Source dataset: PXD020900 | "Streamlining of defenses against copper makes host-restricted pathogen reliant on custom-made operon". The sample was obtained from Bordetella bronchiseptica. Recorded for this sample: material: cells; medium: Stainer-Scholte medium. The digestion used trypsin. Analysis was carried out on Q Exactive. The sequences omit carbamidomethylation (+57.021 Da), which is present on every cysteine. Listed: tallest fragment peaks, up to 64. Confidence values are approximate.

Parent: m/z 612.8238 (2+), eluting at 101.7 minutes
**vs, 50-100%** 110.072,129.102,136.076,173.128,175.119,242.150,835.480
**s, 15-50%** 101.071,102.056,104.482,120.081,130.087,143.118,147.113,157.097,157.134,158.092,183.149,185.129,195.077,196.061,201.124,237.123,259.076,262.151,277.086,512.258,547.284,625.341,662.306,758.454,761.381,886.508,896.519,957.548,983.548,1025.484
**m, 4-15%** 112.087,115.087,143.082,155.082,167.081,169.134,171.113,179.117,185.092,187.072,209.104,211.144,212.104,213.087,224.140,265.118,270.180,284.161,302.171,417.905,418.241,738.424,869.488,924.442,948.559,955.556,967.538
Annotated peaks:
| m/z | ion |
|---|---|
| 835.480 | y(7) |
| 110.072 | Imm-H |
| 175.119 | y(1) |
| 259.076 | b(2)-18 |
| 277.086 | b(2) |
| 625.341 | y(5) |
| 158.092 | y(1)-17 |
| 512.258 | y(4) |
| 102.056 | a(1) |
| 112.087 | Imm-R-17 |
| 213.087 | b(2)-64 |
| 418.241 | y(7)^2+ |
| 738.424 | y(6) |
| 948.559 | y(8) |
Putative IDs:
1. EM(+15.99)LPLLHAER (almost certain, 99%)
Modified residues: oxidation on M2 | Calculated mass: 1223.6332 Da | Error: -0.2 ppm | Share of listed intensity explained: 27% | Bond coverage: 6 of 9 | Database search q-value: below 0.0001 | Source protein: GTP cyclohydrolase FolE2 (folE2, Q7WL36) | Taxon: Bordetella bronchiseptica